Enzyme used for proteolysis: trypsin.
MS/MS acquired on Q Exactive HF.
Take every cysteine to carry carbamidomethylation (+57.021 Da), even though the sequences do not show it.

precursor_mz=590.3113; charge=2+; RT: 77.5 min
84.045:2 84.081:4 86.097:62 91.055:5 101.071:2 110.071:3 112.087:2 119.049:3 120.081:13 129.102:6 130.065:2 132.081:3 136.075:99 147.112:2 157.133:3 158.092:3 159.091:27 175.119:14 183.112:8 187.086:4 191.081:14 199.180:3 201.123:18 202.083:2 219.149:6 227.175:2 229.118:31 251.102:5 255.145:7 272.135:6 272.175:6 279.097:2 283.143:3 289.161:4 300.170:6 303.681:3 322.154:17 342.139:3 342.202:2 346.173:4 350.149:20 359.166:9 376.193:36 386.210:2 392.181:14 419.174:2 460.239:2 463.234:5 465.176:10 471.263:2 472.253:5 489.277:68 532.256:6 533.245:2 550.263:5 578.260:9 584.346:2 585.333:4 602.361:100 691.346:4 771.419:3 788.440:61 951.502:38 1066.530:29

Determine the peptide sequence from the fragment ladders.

The neutral mass calculated from the precursor m/z 590.3113 and charge 2+ is 1178.608 Da.

y ladder, read from the C-terminal end, beginning with water plus a proton (19.018):
y1 175.119: +156.101 = R
y2 289.161: +114.042 = N
y3 376.193: +87.032 = S
y4 489.277: +113.084 = L/I
y5 602.361: +113.084 = L/I
y6 788.440: +186.079 = W
y7 951.502: +163.062 = Y
y8 1066.530: +115.028 = D
Subtract the last y ion from the whole peptide (MH+): 113.09 = L/I

The b series is read from the N-terminus and starts from a proton (1.007):
b2 229.118: +228.111 = possibly D + L/I, or E + V, or M + P
b3 392.181: +163.063 = Y
b4 578.260: +186.079 = W
b5 691.346: +113.086 = L/I

The match is IDYWLISNR (calculated mass 1178.608 Da). Note that the steps do not separate L from I.

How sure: very strong, 99%
Annotated peaks: {"86.097": "immonium L/I", "112.087": "immonium R-NH3", "136.075": "immonium Y", "158.092": "y1-NH3+", "159.091": "immonium W", "175.119": "y1+", "199.180": "internal LI-CO", "201.123": "a2+", "202.083": "internal SN", "227.175": "internal LI", "229.118": "b2+", "251.102": "internal DY-CO", "272.135": "y2-NH3+", "272.175": "internal WL-CO", "279.097": "internal DY", "289.161": "y2+", "300.170": "internal WL", "322.154": "internal YW-CO", "350.149": "internal YW", "359.166": "y3-NH3+", "376.193": "y3+", "386.210": "y6-NH3++", "392.181": "b3+", "463.234": "internal YWL", "465.176": "internal DYW", "471.263": "y4-H2O+", "472.253": "y4-NH3+", "489.277": "y4+", "550.263": "a4+", "578.260": "b4+", "584.346": "y5-H2O+", "585.333": "y5-NH3+", "602.361": "y5+", "691.346": "b5+", "771.419": "y6-NH3+", "788.440": "y6+", "951.502": "y7+", "1066.530": "y8+"}